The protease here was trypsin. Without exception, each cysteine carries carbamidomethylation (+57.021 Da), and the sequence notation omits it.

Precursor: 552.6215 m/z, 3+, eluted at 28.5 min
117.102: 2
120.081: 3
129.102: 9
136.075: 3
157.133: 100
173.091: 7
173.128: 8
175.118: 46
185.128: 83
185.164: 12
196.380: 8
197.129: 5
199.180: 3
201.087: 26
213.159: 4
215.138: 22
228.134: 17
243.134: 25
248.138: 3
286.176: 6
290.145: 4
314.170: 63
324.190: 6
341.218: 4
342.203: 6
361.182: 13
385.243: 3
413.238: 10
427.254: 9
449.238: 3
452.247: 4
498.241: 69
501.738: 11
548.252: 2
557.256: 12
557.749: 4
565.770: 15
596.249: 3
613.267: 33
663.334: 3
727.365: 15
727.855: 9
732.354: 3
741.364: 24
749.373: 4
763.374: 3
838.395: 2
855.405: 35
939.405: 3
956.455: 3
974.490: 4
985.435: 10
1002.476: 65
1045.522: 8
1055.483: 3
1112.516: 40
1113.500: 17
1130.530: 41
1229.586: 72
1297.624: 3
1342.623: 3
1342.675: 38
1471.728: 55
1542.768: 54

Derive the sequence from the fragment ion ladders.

The precursor has m/z 552.6215 and charge 3+, which gives a neutral mass of 1654.843 Da.

y ions, from the C-terminus, starting at water plus a proton (19.018):
y1 175.118: +156.100 = R
y2 290.145: +115.027 = D
y3 361.182: +71.037 = A
y4 498.241: +137.059 = H
y5 613.267: +115.026 = D
y6 741.364: +128.097 = K
y7 855.405: +114.041 = N
y8 1002.476: +147.071 = F
y9 1130.530: +128.054 = Q
y11 1342.675: +212.145 = a gap that fits L/I + V (order open)
y12 1471.728: +129.053 = E
y13 1542.768: +71.040 = A
Subtract the last y ion from the whole peptide (MH+): 113.08 = L/I

b ions: N-terminus first, starting mass one proton (1.007):
b2 185.128: +184.121 = a gap that fits A + L/I (order open)
b3 314.170: +129.042 = E
b4 427.254: +113.084 = L/I

Between the cleavages of b 427.254 and y 1130.530, by the precursor mass: 99.07 = V

The match is LAELVQFNKDHADR (calculated mass 1654.843 Da). These steps cannot tell L from I.

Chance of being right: 99%
Assignments: 120.081 (F immonium), 157.133 (a2), 173.091 (internal-AE-CO), 175.118 (y1), 185.128 (b2), 185.164 (internal-LV-CO), 201.087 (internal-AE), 213.159 (internal-LV), 215.138 (internal-EL-CO), 228.134 (internal-VQ), 243.134 (internal-EL), 286.176 (a3), 290.145 (y2), 314.170 (b3), 324.190 (internal-ELV-H2O), 341.218 (internal-LVQ), 342.203 (internal-ELV), 361.182 (y3), 413.238 (internal-AELV), 427.254 (b4), 498.241 (y4), 501.738 (y8^2), 557.256 (y9-NH3^2), 565.770 (y9^2), 613.267 (y5), 663.334 (y11-NH3^2), 727.365 (y12-H2O^2), 727.855 (y12-NH3^2), 741.364 (y6), 763.374 (y13-NH3^2), 855.405 (y7), 1002.476 (y8), 1112.516 (y9-H2O), 1113.500 (y9-NH3), 1130.530 (y9), 1342.675 (y11), 1471.728 (y12), 1542.768 (y13)